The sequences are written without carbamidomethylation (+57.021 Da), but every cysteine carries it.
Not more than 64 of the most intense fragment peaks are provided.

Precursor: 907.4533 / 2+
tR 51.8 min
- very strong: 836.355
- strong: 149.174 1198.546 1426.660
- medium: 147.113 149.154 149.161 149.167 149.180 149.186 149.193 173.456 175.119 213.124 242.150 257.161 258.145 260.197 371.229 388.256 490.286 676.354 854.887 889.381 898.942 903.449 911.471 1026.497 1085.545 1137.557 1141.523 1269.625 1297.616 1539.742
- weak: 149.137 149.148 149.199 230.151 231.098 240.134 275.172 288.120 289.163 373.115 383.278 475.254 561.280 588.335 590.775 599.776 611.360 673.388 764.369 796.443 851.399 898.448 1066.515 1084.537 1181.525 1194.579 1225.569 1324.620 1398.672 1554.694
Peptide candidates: {"RILNNGQDDDGVELQK": "99%"}
Calculated mass: 1812.8966 Da
Precursor error: -2.5 ppm
Intensity explained: 42%
Bonds covered: 11 of 15
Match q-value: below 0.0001
From protein: ATP-dependent Clp protease ATP-binding subunit ClpX (clpX, Q8RHJ9)
Protein's organism: Fusobacterium nucleatum
Neutral mass: 1812.892 Da
Fragment matches:
| m/z | ion |
|---|---|
| 147.113 | y1 |
| 275.172 | y2 |
| 388.256 | y3 |
| 673.388 | y6 |
| 903.449 | y8 |
| 383.278 | b3 |
| 611.360 | b5 |
| 796.443 | b7 |
| 911.471 | b8 |
| 1026.497 | b9 |
| 1141.523 | b10 |
| 1198.546 | b11 |
| 599.776 | b11^2 |
| 1297.616 | b12 |
| 1426.660 | b13 |
| 1539.742 | b14 |
| 257.161 | y2-H2O |
| 258.145 | y2-NH3 |
| 371.229 | y3-NH3 |
| 1181.525 | b11-NH3 |
| 590.775 | b11-H2O^2 |
| 1269.625 | a12 |
| 898.448 | p-H2O^2 |
| 898.942 | p-NH3^2 |
Probably mixed in: SKGSTLNTNYAGETELK, 2+, precursor 906.95. Ions: y2 260.197, y4 490.286, y6 676.354, b10 1066.515, b11 1137.557, b12 1194.579

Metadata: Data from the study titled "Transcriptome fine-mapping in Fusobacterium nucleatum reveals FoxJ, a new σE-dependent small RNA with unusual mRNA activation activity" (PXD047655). Sample source (organism): Fusobacterium nucleatum subsp. nucleatum ATCC 23726. Sample conditions: strain: ATCC 23726; material: cells; genome: NZ_CP028109.1. Enzyme: trypsin. Measured on Orbitrap Fusion (HCD).